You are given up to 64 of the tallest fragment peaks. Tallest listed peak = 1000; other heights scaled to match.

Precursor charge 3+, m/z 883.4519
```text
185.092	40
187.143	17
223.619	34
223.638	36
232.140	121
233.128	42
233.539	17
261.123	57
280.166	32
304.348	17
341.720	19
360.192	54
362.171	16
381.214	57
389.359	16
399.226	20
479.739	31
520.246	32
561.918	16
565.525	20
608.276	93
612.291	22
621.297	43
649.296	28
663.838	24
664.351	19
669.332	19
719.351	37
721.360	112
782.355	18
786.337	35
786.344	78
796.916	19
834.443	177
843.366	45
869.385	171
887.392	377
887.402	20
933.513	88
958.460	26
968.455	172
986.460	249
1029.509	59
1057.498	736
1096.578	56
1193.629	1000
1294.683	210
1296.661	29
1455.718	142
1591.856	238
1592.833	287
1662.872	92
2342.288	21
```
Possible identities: {"RGGAFC[Carbamidomethyl]HTVAPSITPYVLLNFDGR": "99%"}
Formula: C119H182N34O33S | Calculated mass: 2647.3329 Da | Share of listed intensity explained: 84% | Backbone bonds with an ion: 13 of 23 | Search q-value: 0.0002 | Source protein: Oligoendopeptidase, pepF/M3 family (pepF, A0A060HNG9) | Protein positions: 371-394 | Species: Nitrososphaera viennensis | Observed mass: 2647.334 Da | Order not fixed by the main ion series: R1-H7, P11-S12, N20-D22, G23-R24
Fragment assignments: 232.14: y2, 608.28: y5, 721.36: y6, 834.44: y7, 933.51: y8, 1096.58: y9, 1193.63: y10, 1294.68: y11, 1591.86: y14, 1662.87: y15, 786.34: b7, 887.39: b8, 986.46: b9, 1057.50: b10, 621.30: b12 2+, 1455.72: b14, 869.39: b8-H2O, 968.46: b9-H2O, 520.25: b10-H2O 2+, 612.29: b12-H2O 2+, 669.33: b13-NH3 2+, 719.35: b14-H2O 2+, 958.46: a9, 1029.51: a10, 185.09: int. PS, 233.13: int. PY-CO, 261.12: int. PY, 360.19: int. PYV, 362.17: int. TPY, 399.23: int. PSIT

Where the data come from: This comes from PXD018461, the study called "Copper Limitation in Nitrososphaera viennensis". Sample origin: Nitrososphaera viennensis EN76. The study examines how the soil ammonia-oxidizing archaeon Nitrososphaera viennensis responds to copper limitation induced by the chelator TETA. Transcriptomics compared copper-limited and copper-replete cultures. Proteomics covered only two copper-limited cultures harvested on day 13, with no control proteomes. Experimental condition: strain: EN76; material: cells; treatment: copper limitation (TETA chelator); time: 13 days; extract: TRIzol protein extract. The peptides come from proteins digested with trypsin. Data were collected on Q Exactive Plus. Multiply charged fragments may be listed at their singly charged m/z, since the data were charge-deconvoluted.